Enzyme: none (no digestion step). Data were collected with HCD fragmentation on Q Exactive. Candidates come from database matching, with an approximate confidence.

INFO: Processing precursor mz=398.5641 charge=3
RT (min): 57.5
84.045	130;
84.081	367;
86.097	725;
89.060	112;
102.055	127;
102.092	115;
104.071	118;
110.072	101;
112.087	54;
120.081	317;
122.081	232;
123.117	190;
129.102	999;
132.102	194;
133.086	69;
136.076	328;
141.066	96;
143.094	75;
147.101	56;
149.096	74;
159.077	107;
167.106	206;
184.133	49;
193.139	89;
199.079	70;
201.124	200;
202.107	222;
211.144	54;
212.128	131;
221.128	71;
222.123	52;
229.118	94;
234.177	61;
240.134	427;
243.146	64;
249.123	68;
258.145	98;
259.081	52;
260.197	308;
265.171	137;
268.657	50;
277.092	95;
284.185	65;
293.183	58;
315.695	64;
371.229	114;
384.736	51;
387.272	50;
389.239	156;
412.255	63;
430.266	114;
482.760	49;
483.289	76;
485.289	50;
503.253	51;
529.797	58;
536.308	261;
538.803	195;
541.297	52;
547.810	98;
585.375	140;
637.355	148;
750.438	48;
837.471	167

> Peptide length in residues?
10 residues in total.

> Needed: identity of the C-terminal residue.
Leucine or isoleucine (L/I)

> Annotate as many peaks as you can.
132.102 = y1 | 260.197 = y2 | 389.239 = y3 | 536.308 = y4 | 268.657 = y4^2 | 637.355 = y5 | 750.438 = y6 | 837.471 = y7 | 483.289 = y8^2 | 547.810 = y9^2 | 229.118 = b2 | 371.229 = y3-18 | 538.803 = y9-18^2 | 201.124 = a2 | 430.266 = internal KSLT | 84.045 = immonium E-18 | 84.081 = immonium K-17 | 86.097 = immonium L/I | 102.055 = immonium E | 120.081 = immonium F

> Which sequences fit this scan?
VEKSLTFEKL [confident, 99%]

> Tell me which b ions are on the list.
b2.

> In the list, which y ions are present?
y1, y2, y3, y4, y5, y6, y7, y8 and y9.